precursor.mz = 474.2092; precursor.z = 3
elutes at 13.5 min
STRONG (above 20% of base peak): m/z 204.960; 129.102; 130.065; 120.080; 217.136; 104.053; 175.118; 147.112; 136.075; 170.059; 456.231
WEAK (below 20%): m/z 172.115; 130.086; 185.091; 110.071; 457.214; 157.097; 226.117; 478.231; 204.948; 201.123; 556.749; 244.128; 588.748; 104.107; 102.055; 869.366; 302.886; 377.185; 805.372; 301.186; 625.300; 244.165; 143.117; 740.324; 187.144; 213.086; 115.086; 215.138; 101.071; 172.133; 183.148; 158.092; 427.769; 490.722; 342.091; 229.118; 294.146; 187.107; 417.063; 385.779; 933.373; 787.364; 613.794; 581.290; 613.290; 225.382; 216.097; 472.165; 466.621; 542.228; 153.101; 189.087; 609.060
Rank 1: MLDKEDFTM(+15.99)M(+15.99)K (confidence 99%)
PTMs: oxidation on M9 and oxidation on M10 | Calculated mass: 1419.6084 Da | Matched intensity: 36% | Cleavages seen: 6 of 10 | Source protein: Glycogen [starch] synthase, muscle (Gys1, Q9Z1E4) | Protein positions: 419-429 | Measured neutral mass: 1419.606 Da | Order not shown by the fragments: M1-L2, D3-K4, E5-F7
What each peak is: {"102.055": "immonium E", "104.053": "immonium M", "120.080": "immonium F", "129.102": "y1-18", "130.086": "y1-17", "147.112": "y1", "217.136": "a2", "294.146": "y2", "377.185": "y3-64", "478.231": "y4-64", "490.722": "b8^2+", "542.228": "y4", "556.749": "y9-64^2+", "588.748": "y9^2+", "625.300": "y5-64", "740.324": "y6-64", "869.366": "y7-64", "933.373": "y7"}

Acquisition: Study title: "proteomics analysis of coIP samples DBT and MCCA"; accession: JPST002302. The specimen is from Mus musculus. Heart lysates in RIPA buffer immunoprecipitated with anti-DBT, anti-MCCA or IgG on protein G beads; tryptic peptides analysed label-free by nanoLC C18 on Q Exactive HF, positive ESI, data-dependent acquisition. The sample: genotype: wild type; treatment: anti-DBT antibody pull-down. Protein cleavage by trypsin. Fragmentation used: HCD.